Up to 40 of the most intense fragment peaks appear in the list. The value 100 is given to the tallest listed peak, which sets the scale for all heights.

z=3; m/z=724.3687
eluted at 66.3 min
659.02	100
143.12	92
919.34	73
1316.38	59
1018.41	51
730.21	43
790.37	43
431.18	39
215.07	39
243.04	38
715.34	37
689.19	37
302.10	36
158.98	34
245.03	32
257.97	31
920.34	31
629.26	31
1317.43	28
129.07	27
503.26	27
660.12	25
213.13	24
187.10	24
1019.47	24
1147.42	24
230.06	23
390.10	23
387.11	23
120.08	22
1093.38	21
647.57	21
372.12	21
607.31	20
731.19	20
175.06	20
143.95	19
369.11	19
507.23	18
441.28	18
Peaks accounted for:
143.12: a1
175.06: y1
230.06: a2
257.97: b2
369.11: b3-H2O
387.11: b3
629.26: b5
647.57: b11-H2O 2+
659.02: y11 2+
715.34: y12 2+
730.21: y6
731.19: y6 M+1
1316.38: y11
1317.43: y11 M+1
Peptide: [Carbamidomethyl]-LSELEIIPC[Carbamidomethyl]EAEPC[Carbamidomethyl]GLKR - 25% / LSE[Carbamidomethyl]LEIIPC[Carbamidomethyl]EAEPC[Carbamidomethyl]GLKR - 5%
Precursor neutral mass: 2170.084 Da

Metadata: Source species: Exaiptasia diaphana. The sample: material: host tissue fraction (symbionts removed). Proteins were digested with trypsin. Run on Orbitrap Fusion Lumos, fragmented with HCD. MS2 resolution: low (0.5 m/z tolerance).